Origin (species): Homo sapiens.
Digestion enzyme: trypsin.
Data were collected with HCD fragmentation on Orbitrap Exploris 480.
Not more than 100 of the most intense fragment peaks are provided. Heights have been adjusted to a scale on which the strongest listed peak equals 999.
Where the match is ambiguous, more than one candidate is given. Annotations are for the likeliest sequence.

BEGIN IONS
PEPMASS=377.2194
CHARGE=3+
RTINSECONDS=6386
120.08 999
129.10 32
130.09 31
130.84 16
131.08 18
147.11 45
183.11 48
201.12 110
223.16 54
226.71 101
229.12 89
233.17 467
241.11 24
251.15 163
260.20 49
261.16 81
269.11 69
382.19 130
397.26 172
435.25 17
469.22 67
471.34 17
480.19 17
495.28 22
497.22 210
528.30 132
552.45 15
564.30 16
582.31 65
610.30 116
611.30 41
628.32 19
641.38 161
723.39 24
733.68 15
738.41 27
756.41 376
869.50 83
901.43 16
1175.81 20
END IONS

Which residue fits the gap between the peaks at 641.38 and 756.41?
Taking the difference yields 115.03, in agreement with aspartate (D), residue mass 115.03.

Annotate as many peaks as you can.
147.11 (y1), 260.20 (y2), 397.26 (y3), 528.30 (y4), 641.38 (y5), 756.41 (y6), 869.50 (y7), 435.25 (y7(2+)), 261.16 (b2), 129.10 (y1-H2O), 130.09 (y1-NH3), 233.17 (a2), 201.12 (internal-LD-CO), 223.16 (internal-HL-CO), 229.12 (internal-LD), 241.11 (internal-MH-CO), 251.15 (internal-HL), 269.11 (internal-MH), 382.19 (internal-LMH), 495.28 (internal-LMHL), 497.22 (internal-DLMH), 120.08 (F immonium)

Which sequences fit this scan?
IFLDLMHLK
Reliability: very high, 99%

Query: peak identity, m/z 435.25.
The peak at m/z 435.25 is y7(2+): the last 7 residues (LDLMHLK), charge 2+.

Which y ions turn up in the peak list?
y1, y2, y3, y4, y5, y6 and y7.

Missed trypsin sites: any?
No missed cleavages.